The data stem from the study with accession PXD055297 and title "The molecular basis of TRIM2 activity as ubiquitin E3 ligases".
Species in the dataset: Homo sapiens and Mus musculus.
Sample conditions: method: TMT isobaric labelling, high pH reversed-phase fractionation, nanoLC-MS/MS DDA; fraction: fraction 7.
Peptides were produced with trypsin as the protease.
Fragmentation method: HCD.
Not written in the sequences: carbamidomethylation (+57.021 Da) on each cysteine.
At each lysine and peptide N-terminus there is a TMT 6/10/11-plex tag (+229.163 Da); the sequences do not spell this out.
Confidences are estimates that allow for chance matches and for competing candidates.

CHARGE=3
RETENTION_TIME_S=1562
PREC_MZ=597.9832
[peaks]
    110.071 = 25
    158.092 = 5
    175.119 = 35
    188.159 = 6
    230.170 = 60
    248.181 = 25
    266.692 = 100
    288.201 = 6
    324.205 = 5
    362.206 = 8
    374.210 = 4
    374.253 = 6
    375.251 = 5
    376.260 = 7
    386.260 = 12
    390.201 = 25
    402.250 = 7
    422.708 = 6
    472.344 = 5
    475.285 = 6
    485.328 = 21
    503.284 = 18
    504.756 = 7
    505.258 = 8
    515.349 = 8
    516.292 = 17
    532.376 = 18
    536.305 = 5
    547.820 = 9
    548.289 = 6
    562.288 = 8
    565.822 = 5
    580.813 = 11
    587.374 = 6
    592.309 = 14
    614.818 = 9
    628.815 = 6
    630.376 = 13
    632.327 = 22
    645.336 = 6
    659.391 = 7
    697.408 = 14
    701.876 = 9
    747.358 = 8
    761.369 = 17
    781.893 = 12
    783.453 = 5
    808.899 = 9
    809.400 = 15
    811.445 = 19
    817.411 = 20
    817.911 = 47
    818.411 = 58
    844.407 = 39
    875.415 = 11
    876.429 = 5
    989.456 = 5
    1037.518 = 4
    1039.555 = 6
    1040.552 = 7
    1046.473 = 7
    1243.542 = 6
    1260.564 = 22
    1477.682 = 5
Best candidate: CIEENNGVDKR
Confidence: 80%
Runners-up: CLEENNGVDKR (15%)
Assigned peaks (top candidate):
y1-NH3	158.092
y1	175.119
tag ion	230.170
y2 2+	266.692
y3 2+	324.205
a1	362.206
b1	390.201
y5 2+	402.250
a2	475.285
b2	503.284
y2-NH3	515.349
y7 2+	516.292
y2	532.376
y8 2+	580.813
precursor-NH3 3+	592.309
y3-NH3	630.376
b3	632.327
y9 2+	645.336
y10 2+	701.876
b4	761.369
b5	875.415
b6	989.456
b7	1046.473
b9-NH3	1243.542
b9	1260.564